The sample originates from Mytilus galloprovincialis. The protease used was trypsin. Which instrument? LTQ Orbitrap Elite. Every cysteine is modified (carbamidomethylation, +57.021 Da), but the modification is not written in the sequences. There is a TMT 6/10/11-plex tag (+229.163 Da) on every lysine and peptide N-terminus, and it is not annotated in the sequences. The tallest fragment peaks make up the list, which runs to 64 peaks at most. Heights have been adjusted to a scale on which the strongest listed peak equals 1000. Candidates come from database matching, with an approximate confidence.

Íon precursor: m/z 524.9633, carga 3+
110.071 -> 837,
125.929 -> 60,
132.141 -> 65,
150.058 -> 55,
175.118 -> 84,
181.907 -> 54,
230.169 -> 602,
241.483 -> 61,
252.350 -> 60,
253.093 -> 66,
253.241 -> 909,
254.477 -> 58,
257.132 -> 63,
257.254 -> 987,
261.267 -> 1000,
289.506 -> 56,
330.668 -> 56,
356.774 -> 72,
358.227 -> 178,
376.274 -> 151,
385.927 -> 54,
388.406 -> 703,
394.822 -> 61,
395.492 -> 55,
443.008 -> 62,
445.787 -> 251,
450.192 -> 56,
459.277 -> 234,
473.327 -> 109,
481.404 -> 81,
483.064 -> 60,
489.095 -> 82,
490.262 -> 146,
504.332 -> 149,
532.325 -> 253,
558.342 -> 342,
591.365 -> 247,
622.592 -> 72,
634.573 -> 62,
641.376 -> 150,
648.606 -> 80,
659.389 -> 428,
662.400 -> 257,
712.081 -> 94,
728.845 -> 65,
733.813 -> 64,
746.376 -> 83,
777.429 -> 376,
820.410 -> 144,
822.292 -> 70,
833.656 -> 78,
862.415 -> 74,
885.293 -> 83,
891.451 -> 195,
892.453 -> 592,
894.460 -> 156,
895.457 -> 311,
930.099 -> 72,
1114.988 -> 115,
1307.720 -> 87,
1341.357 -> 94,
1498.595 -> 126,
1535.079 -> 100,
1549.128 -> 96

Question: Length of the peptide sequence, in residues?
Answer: 10 residues.

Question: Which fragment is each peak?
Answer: H immonium = 110.07, tag ion = 230.17, b1 = 358.23, y1 = 376.27, b2 = 459.28, y2 = 504.33, b3 = 558.34, y3 = 591.37, b4-H2O = 641.38, b4 = 659.39, y4 = 662.40, y5 = 777.43

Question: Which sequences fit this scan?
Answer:
- QTVTHDASQK (firm)

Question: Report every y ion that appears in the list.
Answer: y1, y2, y3, y4 and y5.

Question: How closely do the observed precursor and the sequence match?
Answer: The mass error is +0.5 ppm, as the calculated m/z is 524.9630.

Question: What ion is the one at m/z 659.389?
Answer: At m/z 659.389: b4, corresponding to the first 4 residues (QTVT), charge 1+.